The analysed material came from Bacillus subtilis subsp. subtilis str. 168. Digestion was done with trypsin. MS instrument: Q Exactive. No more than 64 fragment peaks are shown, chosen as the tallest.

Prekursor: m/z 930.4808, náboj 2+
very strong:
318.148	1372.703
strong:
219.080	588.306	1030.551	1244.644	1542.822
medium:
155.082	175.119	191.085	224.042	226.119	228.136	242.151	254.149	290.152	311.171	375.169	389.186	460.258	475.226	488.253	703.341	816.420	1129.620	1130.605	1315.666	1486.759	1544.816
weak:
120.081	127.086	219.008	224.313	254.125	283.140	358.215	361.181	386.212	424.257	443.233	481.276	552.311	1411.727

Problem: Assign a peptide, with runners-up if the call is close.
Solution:
1) M[+15.9949]AVGLGADVTIIDLNADR (99%)

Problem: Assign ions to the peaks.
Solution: 155.082 b2-CH4SO; 175.119 y1; 191.085 a2; 219.080 b2; 228.136 internal-LN; 242.151 internal-LGA; 254.149 b3-CH4SO; 290.152 a3; 311.171 b4-CH4SO; 318.148 b3; 361.181 y3; 375.169 b4; 424.257 b5-CH4SO; 460.258 a5; 475.226 y4; 481.276 b6-CH4SO; 488.253 b5; 552.311 b7-CH4SO; 588.306 y5; 703.341 y6; 816.420 y7; 1030.551 y9; 1129.620 y10; 1244.644 y11; 1372.703 y13; 1542.822 y15

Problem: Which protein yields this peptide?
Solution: Alanine dehydrogenase (ald, Q08352), residues 184 to 201.

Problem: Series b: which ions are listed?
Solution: b2, b3, b4 and b5.